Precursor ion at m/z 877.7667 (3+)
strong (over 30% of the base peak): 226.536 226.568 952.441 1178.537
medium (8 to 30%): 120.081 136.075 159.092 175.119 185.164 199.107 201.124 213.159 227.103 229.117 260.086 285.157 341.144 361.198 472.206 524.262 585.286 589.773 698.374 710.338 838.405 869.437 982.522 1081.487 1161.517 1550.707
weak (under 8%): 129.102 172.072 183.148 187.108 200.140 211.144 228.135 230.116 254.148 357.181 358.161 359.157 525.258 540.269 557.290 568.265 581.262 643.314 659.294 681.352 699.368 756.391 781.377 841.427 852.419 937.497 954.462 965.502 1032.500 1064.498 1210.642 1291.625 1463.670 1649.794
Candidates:
  DLENLLNGIVSGDLPENGAWYWR (toss-up)
  DIENLLNGIVSGDLPENGAWYWR (toss-up)
Fragment ions (first sequence): 136.075 is imm Y, 159.092 is imm W, 172.072 is NG internal, 175.119 is y1, 183.148 is LP-CO internal, 185.164 is IV-CO internal, 187.108 is VS internal, 199.107 is PE-CO internal, 200.140 is NL-CO internal, 201.124 is a2, 211.144 is LP internal, 213.159 is IV internal, 227.103 is PE internal, 228.135 is NL internal, 229.117 is b2, 260.086 is SGD internal, 285.157 is LNG internal, 341.144 is PEN internal, 358.161 is b3, 359.157 is VSGD internal, 361.198 is y2, 472.206 is b4, 524.262 is y3, 557.290 is a5, 568.265 is b5-NH3, 581.262 is y9-NH3^2, 585.286 is b5, 589.773 is y9^2, 681.352 is b6-NH3, 698.374 is b6, 710.338 is y4, 781.377 is y5, 838.405 is y6, 852.419 is b8-NH3, 869.437 is b8, 952.441 is y7, 965.502 is b9-NH3, 982.522 is b9, 1081.487 is y8, 1161.517 is y9-NH3, 1178.537 is y9, 1291.625 is y10, 1463.670 is y12, 1550.707 is y13

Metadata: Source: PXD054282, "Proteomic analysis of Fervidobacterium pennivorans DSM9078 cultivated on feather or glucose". Sample organism: Fervidobacterium pennivorans DSM 9078. Protease for the digest: trypsin. Instrument for these spectra: Orbitrap Exploris 480.